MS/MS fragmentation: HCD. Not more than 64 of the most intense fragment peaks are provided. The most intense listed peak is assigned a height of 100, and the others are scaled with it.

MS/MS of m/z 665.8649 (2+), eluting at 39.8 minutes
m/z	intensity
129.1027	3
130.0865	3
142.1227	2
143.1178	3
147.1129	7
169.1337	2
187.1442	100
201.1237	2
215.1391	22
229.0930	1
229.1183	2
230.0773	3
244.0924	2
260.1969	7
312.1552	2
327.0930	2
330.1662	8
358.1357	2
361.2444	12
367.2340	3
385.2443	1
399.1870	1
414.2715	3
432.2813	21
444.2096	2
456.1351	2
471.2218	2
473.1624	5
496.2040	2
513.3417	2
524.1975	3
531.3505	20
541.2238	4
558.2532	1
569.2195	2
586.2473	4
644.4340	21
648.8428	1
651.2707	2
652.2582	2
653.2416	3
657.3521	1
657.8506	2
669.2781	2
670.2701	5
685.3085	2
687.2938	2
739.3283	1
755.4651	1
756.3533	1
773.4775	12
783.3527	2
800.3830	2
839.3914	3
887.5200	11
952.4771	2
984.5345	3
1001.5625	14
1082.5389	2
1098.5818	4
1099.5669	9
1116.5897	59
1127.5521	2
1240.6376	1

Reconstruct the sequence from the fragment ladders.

Precursor neutral mass is 1329.715 Da (m/z 665.8649, charge state 2+).

From a start of water plus a proton (19.018), the y ions read from the C-terminal end:
y1 147.1129: +128.0951 = K
y2 260.1969: +113.0840 = L/I
y3 361.2444: +101.0475 = T
y4 432.2813: +71.0369 = A
y5 531.3505: +99.0692 = V
y6 644.4340: +113.0835 = L/I
y7 773.4775: +129.0435 = E
y8 887.5200: +114.0425 = N
y9 1001.5625: +114.0425 = N
y10 1116.5897: +115.0272 = D
Interval from the last y ion to the full peptide (MH+): 214.13 = maybe L/I + T; order not shown

b-ion ladder, read starting at the N-terminus, from a single proton (1.007):
b2 215.1391: +214.1318 = maybe L/I + T; order not shown
b3 330.1662: +115.0271 = D
b4 444.2096: +114.0434 = N
b5 558.2532: +114.0436 = N
b6 687.2938: +129.0406 = E
b7 800.3830: +113.0892 = L/I

Partial sequence: (214.1318 Da)DNNELVATLK. L is written for L/I.

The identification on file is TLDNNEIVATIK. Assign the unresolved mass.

The gap of 214.1318 is TL, calculated 214.132.
The whole peptide comes to 1329.714 Da, against 1329.715 measured.

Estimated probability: 0.99
Peak identities: 129.10 y1-18, 130.09 y1-17, 147.11 y1, 187.14 a2, 201.12 internal LD-28, 215.14 b2, 229.09 internal NN, 229.12 internal LD, 230.08 internal DN, 244.09 internal NE, 260.20 y2, 312.16 b3-18, 330.17 b3, 358.14 internal NNE, 361.24 y3, 385.24 internal IVAT, 414.27 y4-18, 432.28 y4, 444.21 b4, 471.22 internal NNEI, 473.16 internal DNNE, 513.34 y5-18, 531.35 y5, 541.22 b5-17, 558.25 b5, 644.43 y6, 657.35 prec-17^2+, 657.85 prec-17^2+ 13C, 669.28 b6-18, 670.27 b6-17, 687.29 b6, 755.47 y7-18, 773.48 y7, 783.35 b7-17, 800.38 b7, 887.52 y8, 952.48 b9-18, 984.53 y9-17, 1001.56 y9, 1098.58 y10-18, 1099.57 y10-17, 1116.59 y10